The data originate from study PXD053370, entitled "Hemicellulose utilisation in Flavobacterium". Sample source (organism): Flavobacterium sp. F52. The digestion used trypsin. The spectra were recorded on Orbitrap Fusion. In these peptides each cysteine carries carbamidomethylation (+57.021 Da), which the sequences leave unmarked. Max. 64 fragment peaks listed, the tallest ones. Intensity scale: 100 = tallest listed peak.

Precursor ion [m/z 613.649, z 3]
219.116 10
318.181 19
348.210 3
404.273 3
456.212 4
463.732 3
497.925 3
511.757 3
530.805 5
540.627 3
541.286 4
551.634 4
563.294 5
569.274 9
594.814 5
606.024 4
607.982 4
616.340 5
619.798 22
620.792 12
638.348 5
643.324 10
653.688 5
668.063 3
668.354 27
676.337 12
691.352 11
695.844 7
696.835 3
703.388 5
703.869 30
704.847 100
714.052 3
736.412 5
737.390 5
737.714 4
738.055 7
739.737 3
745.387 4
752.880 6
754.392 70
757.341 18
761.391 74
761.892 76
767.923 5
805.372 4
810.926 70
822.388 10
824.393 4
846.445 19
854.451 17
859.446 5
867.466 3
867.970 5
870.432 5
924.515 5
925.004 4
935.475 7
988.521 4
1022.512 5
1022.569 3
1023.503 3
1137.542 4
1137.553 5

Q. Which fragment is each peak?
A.
y4: 563.294
y5 +Q: 691.352
y6 +M: 822.388
y7 +L: 935.475
y8 +S: 1022.512
y8(2+): 511.757
y9 +D: 1137.542
y9(2+): 569.274
y10(2+) +T: 619.798
y11(2+) +L: 676.337
y12(2+) +G: 704.847
y13(2+) +L: 761.391
y14(2+) +V: 810.926
y15(2+) +A: 846.445
b2 +FA: 219.116
b3 +V: 318.181
y6-NH3: 805.372
y12-H2O(2+): 695.844
y13-NH3(2+): 752.880
prec-NH3(3+): 607.982
y13(2+) M+1: 761.892

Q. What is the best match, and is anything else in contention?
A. FAVLGLTDSLMQEMRK
Confidence: 0.90

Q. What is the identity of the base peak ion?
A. The ion y12(2+) accounts for m/z 704.847: the last 12 residues (GLTDSLMQEMRK), charge 2+.